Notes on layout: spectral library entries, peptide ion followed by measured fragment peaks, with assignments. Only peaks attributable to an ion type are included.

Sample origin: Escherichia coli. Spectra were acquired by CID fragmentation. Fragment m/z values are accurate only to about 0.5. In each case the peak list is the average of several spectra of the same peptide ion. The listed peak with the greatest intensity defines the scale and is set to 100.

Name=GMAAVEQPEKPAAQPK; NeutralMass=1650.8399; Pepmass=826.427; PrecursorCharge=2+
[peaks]
244.20 / 5% [y2]
331.00 / 5% [b4]
354.10 / 7% [y3-H2O]
402.10 / 3% [a5]
430.20 / 6% [b5]
443.20 / 4% [y4]
483.30 / 6% [y9 2+]
541.20 / 6% [b6-H2O]
559.20 / 7% [b6]
611.40 / 33% [y6]
612.40 / 9% [y6 isotope]
661.50 / 9% [y12 2+]
669.20 / 7% [b7-H2O]
687.20 / 12% [b7]
688.20 / 4% [b7 isotope]
697.10 / 10% [y13 2+]
722.30 / 21% [y7-NH3]
723.30 / 7% [y7-NH3 isotope]
732.60 / 11% [y14 2+]
739.40 / 17% [y7]
740.50 / 5% [y7 isotope]
850.50 / 3% [y8-H2O]
913.30 / 5% [b9]
947.40 / 5% [y9-H2O]
948.50 / 5% [y9-NH3]
965.50 / 100% [y9]
966.50 / 39% [y9 isotope]
1075.50 / 6% [y10-H2O]
1076.50 / 26% [y10-NH3]
1077.60 / 12% [y10-NH3 isotope]
1093.50 / 10% [y10]
1094.40 / 5% [y10 isotope]
1204.60 / 6% [y11-H2O]
1222.60 / 25% [y11]
1223.60 / 12% [y11 isotope]
1280.50 / 5% [b13]
1321.60 / 5% [y12]
1322.70 / 3% [y12 isotope]
1408.60 / 30% [b14]
1409.60 / 18% [b14 isotope]
END
Confidence: 0.99

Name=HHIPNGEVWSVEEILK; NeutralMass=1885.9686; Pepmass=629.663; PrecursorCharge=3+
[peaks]
388.10 / 10% [b3]
393.40 / 29% [b7 2+]
442.90 / 100% [b8 2+]
502.40 / 76% [y8 2+]
535.70 / 83% [b9 2+]
551.90 / 9% [y9 2+]
579.30 / 62% [b10 2+]
619.90 / 58% [b11-H2O 2+]
693.50 / 36% [b12 2+]
730.30 / 37% [y6]
731.40 / 10% [y6 isotope]
750.50 / 9% [y13 2+]
757.80 / 12% [b13 2+]
785.20 / 31% [b7]
786.30 / 15% [b7 isotope]
814.60 / 36% [b14 2+]
817.30 / 62% [y7]
818.30 / 24% [y7 isotope]
862.30 / 11% [b15-NH3 2+ or b15-H2O 2+]
871.00 / 92% [b15 2+]
884.30 / 50% [b8]
885.30 / 24% [b8 isotope]
985.40 / 6% [y8-H2O]
1003.40 / 56% [y8]
1004.50 / 31% [y8 isotope]
1102.50 / 6% [y9]
END
Confidence: 0.99

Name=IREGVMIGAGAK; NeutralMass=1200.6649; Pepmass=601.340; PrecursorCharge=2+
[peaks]
253.20 / 20% [b2-NH3]
270.30 / 16% [b2]
275.20 / 28% [y3]
403.40 / 65% [y5]
555.30 / 51% [b5]
556.40 / 24% [b5 isotope]
647.20 / 49% [y7]
686.40 / 91% [b6]
687.50 / 17% [b6 isotope]
799.50 / 62% [b7]
800.50 / 34% [b7 isotope]
803.40 / 23% [y9]
856.50 / 37% [b8]
914.50 / 16% [y10-H2O]
927.60 / 51% [b9]
928.60 / 28% [b9 isotope]
932.50 / 51% [y10]
984.50 / 68% [b10]
985.60 / 32% [b10 isotope]
1055.50 / 100% [b11]
1056.50 / 60% [b11 isotope]
END
Confidence: 0.99

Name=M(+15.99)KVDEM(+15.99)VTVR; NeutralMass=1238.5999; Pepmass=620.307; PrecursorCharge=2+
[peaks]
276.20 / 15% [b2]
311.30 / 11% [y5 2+]
474.40 / 11% [y4]
490.20 / 13% [b4]
546.90 / 20% [y9 2+]
750.40 / 43% [y6]
751.40 / 14% [y6 isotope]
865.40 / 94% [y7 or b7]
964.50 / 100% [y8]
965.50 / 51% [y8 isotope]
END
Confidence: 0.99